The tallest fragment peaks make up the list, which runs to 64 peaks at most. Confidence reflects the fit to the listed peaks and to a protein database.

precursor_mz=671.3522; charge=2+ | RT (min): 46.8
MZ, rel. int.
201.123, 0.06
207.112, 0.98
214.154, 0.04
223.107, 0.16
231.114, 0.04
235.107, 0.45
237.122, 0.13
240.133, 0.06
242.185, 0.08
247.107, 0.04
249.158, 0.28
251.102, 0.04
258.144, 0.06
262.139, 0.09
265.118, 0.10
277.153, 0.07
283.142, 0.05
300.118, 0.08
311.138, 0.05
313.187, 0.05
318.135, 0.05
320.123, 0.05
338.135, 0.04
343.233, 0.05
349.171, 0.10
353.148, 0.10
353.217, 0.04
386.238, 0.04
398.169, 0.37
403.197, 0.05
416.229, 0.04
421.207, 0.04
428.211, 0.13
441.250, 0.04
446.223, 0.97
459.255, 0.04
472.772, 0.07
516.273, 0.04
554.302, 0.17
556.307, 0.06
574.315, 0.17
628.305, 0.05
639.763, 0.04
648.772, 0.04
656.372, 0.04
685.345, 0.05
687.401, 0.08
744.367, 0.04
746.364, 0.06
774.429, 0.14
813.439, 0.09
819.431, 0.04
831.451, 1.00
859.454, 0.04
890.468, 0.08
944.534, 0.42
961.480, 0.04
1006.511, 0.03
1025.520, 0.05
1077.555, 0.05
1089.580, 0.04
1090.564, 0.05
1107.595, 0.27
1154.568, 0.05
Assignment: SFYIGSLKPSDK (confidence 99%)
PTMs: none; Elemental formula: C62H96N14O19; Monoisotopic mass: 1340.6976 Da; Mass error: -5.8 ppm; Intensity explained: 79%; Cleavages seen: 9 of 11; Residues the ladder does not order: S1-F2, D11-K12
Labelled peaks: 201.123 [int(SL)], 207.112 [a2], 235.107 [b2], 240.133 [int(IGS-H2O)], 242.185 [int(LK)], 249.158 [int(YI-CO)], 258.144 [int(IGS)], 262.139 [y2], 277.153 [int(YI)], 283.142 [int(FY-CO)], 300.118 [int(PSD)], 311.138 [int(FY)], 313.187 [int(KPS)], 349.171 [y3], 386.238 [int(GSLK)], 398.169 [b3], 416.229 [y8^2], 421.207 [int(YIGS)], 428.211 [y4-H2O], 446.223 [y4], 472.772 [y9^2], 554.302 [y10^2], 556.307 [y5-H2O], 574.315 [y5], 687.401 [y6], 774.429 [y7], 813.439 [y8-H2O], 831.451 [y8], 944.534 [y9], 1089.580 [y10-H2O], 1090.564 [y10-NH3], 1107.595 [y10]

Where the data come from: Conditions of this sample: organism: enrichment culture dominated by Candidatus Alkanivorans nitratireducens; material: enrichment culture cells; treatment: butane and nitrate; time: Phase 1 (nitrate reduction); setting: anaerobic bioreactor. Enzyme: trypsin. The peptide ions were fragmented by HCD; the mass spectrometer was Q Exactive.